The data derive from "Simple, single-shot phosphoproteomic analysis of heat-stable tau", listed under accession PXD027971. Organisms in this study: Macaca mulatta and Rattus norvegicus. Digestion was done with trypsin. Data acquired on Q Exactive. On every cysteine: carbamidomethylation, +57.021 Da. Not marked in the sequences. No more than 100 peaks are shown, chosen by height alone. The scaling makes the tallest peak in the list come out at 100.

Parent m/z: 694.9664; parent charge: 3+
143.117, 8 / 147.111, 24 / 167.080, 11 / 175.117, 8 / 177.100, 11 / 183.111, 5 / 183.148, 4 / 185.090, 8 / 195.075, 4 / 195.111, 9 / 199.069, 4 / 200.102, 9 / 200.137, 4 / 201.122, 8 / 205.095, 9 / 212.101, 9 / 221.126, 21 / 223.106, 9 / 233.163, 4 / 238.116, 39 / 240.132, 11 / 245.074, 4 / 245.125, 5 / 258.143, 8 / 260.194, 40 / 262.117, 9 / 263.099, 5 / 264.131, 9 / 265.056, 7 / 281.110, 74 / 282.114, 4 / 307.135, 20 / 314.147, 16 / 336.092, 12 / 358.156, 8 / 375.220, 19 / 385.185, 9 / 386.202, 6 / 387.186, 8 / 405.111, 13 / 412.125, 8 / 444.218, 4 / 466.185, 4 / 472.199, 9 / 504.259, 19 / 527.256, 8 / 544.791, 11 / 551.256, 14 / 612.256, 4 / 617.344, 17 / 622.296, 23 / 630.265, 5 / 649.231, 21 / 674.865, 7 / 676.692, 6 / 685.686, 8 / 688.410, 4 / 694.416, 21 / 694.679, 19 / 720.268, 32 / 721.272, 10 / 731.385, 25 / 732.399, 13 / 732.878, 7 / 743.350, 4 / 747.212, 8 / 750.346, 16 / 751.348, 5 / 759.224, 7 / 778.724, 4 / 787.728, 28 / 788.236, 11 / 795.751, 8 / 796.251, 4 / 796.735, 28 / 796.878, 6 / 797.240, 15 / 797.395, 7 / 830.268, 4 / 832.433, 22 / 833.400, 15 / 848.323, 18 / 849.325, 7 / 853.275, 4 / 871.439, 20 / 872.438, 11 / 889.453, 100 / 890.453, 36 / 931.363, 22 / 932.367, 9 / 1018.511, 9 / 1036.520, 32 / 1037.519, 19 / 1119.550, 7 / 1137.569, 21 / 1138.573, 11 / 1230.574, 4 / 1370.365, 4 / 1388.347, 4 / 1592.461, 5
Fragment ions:
y1	147.111
b2-H3PO4	167.080
internal-FG-CO	177.100
internal-AQ	200.102
internal-FG	205.095
b3-H3PO4	238.116
internal-ED	245.074
internal-PF	245.125
y2	260.194
b2	265.056
b3	336.092
internal-LED	358.156
y3	375.220
internal-GTNL	386.202
b4-H3PO4	405.111
internal-S[+79.9663]PF	412.125
internal-PFAQ	444.218
internal-NLED	472.199
y4	504.259
y5	617.344
b6-H3PO4	649.231
b7-H3PO4	720.268
b7-H3PO4 13C	721.272
y6	731.385
b6	747.212
y7	832.433
b8-H3PO4	848.323
b8-H3PO4 13C	849.325
y8-H2O	871.439
y8-H2O 13C	872.438
y8	889.453
y8 13C	890.453
y9-H2O	1018.511
y9	1036.520
y9 13C	1037.519
y10-H2O	1119.550
y10	1137.569
y10 13C	1138.573
Putative peptide: S[+79.9663]PAS[+79.9663]PFAQTFGTNLEDIK [secure, 99%]
Modifications: phosphorylation on S1 and phosphorylation on S4
Monoisotopic mass: 2081.8748 Da
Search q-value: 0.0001
Organism: Rattus norvegicus
Precursor neutral mass: 2081.877 Da
Order not fixed by the main ion series: S1-P2, S4-F6, A7-Q8